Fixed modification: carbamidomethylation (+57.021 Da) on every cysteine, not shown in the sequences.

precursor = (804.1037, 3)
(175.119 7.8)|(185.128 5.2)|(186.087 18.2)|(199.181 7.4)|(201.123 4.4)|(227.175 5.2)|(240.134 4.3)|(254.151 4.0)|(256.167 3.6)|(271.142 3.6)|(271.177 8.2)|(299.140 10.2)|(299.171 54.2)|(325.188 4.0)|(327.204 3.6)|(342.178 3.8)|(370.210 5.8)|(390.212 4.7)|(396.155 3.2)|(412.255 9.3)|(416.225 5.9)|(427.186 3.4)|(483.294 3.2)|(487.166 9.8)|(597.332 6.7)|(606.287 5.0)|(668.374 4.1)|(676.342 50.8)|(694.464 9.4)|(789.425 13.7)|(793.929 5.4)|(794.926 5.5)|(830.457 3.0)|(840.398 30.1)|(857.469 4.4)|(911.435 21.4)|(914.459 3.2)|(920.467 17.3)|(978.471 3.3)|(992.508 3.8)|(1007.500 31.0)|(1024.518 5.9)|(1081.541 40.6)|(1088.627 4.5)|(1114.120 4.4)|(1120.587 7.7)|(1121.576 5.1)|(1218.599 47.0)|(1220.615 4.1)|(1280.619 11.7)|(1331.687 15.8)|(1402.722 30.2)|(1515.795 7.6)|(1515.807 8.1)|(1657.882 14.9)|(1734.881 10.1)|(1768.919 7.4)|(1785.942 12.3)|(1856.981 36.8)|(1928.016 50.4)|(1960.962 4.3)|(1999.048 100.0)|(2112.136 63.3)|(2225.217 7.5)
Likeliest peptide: NALLAAAQAAIALHGIAPHSEGASR
Estimated probability: 0.99
Molecular formula: C104H172N34O32 | Calculated monoisotopic mass: 2409.2877 Da | Explained intensity: 74% | Measured neutral mass: 2409.289 Da | Residues the ladder does not order: N1-A2, P18-H19, S20-E21, G22-S24
Peaks accounted for: 175.12 is y1+; 390.21 is y4+; 606.29 is y6+; 840.40 is y8+; 911.44 is y9+; 1024.52 is y10+; 1081.54 is y11+; 1218.60 is y12+; 1331.69 is y13+; 1402.72 is y14+; 1515.81 is y15+; 793.93 is y16++; 1657.88 is y17+; 1785.94 is y18+; 1856.98 is y19+; 1928.02 is y20+; 1999.05 is y21+; 2112.14 is y22+; 2225.22 is y23+; 186.09 is b2+; 299.17 is b3+; 412.26 is b4+; 483.29 is b5+; 1007.50 is y10-NH3+; 1768.92 is y18-NH3+; 271.18 is a3+; 185.13 is int AL; 199.18 is int LL-CO; 227.18 is int LL; 256.17 is int LAA; 271.14 is int AAQ; 327.20 is int LAAA; 342.18 is int AAAQ

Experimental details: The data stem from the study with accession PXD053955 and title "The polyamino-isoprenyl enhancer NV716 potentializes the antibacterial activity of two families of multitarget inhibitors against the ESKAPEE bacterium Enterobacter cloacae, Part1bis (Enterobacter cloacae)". The analysed material came from Enterobacter cloacae. The sample: strain: ATCC 23355; material: cell lysate; extract: streptavidin enrichment of click-labelled proteins. For digestion, trypsin was used. Spectra were acquired on Q Exactive Plus. Fragments with a clear isotope pattern were recalculated as singly charged ions.